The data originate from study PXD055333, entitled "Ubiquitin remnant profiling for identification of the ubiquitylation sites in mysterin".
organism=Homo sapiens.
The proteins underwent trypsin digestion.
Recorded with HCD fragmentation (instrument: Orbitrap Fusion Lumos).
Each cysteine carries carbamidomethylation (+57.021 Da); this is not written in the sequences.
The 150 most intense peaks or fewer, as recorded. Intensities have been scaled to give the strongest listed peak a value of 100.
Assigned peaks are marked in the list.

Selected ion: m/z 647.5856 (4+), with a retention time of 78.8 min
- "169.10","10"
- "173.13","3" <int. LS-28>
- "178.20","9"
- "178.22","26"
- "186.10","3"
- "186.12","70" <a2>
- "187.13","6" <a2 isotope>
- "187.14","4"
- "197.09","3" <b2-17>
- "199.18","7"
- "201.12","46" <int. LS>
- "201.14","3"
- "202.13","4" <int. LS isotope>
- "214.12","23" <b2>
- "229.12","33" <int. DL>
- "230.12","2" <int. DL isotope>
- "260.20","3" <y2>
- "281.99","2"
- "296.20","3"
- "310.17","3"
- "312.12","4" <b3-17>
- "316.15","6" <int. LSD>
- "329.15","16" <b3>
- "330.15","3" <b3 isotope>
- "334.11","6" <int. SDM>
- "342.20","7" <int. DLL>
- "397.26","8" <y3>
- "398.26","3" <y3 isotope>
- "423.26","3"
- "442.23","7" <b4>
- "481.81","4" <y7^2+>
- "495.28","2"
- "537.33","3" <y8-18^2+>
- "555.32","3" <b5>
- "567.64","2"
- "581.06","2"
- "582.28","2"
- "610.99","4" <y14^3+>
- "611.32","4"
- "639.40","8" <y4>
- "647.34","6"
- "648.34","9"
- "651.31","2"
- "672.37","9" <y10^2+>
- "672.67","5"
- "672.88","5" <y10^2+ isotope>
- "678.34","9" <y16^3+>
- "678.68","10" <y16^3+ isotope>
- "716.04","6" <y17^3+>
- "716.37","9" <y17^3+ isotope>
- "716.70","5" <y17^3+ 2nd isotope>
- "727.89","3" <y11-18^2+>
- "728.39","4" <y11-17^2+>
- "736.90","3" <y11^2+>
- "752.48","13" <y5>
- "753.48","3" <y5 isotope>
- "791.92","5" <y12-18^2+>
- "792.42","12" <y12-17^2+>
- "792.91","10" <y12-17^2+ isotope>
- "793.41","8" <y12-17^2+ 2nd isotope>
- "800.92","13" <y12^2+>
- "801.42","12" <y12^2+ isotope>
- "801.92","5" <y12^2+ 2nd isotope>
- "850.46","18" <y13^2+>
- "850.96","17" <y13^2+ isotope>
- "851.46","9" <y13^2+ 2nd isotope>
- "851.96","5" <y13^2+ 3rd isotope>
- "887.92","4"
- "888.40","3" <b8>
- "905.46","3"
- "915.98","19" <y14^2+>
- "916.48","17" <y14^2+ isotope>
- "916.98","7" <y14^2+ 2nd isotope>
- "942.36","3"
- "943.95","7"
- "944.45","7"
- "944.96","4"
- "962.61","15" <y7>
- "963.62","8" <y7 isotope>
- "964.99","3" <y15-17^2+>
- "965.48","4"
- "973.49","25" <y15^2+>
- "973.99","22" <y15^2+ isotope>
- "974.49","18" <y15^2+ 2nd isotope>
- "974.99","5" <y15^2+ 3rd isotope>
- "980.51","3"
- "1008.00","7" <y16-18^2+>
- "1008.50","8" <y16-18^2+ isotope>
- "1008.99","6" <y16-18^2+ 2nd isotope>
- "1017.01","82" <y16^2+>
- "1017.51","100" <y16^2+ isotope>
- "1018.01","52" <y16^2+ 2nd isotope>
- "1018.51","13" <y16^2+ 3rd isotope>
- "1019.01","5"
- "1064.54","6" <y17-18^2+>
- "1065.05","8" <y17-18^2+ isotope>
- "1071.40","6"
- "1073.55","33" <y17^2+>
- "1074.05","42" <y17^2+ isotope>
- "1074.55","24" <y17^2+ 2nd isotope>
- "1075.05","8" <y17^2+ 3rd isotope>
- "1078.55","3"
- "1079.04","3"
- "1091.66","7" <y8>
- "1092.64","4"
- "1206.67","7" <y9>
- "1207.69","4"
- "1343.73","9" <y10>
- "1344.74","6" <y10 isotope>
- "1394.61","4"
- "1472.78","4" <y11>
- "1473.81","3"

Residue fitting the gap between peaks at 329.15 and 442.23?
The observed gap, 113.08, agrees with the residue mass of leucine or isoleucine (L/I), 113.08.

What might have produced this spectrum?
NVDLLSDMVQEHDEPILK(+114.04)HLK
How sure: 0.99

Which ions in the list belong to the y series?
y2, y3, y4, y5, y7, y8, y9, y10, y11, y12, y13, y14, y15, y16 and y17.

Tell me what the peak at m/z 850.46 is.
m/z 850.46 is labelled y13^2+, which refers to the last 13 residues (VQEHDEPILKHLK), charge 2+.

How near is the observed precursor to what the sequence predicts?
The error is +0.8 ppm, given a calculated m/z of 647.5851.